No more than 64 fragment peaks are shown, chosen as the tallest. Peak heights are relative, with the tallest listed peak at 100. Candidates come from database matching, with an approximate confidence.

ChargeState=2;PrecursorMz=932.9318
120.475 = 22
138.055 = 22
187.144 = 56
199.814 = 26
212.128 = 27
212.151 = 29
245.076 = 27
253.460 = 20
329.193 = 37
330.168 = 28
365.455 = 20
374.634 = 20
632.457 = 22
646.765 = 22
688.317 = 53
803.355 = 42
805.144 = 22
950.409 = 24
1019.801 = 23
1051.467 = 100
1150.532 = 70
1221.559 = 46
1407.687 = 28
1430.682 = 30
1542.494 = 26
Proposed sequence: TLDEGQAVTFDTEEGPR
Match confidence: 99%
Competing matches: none
Modifications: none | Formula: C78H121N21O32 | Matched intensity: 57% | Cleavages seen: 8 of 16 | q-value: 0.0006 | Source protein: Cold shock domain-containing protein (cspC_2, A0A1B4XLT9) | Residues the ladder does not order: T1-D3, E4-Q6, T12-E14, G15-R17
Assignments: 187.144 = a2+, 245.076 = DE internal, 329.193 = y3+, 330.168 = b3+, 688.317 = y6+, 803.355 = y7+, 950.409 = y8+, 1051.467 = y9+, 1150.532 = y10+, 1221.559 = y11+

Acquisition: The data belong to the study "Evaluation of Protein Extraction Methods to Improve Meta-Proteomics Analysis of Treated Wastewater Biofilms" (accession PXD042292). The proteins were cleaved with trypsin. Data were collected on Q Exactive HF.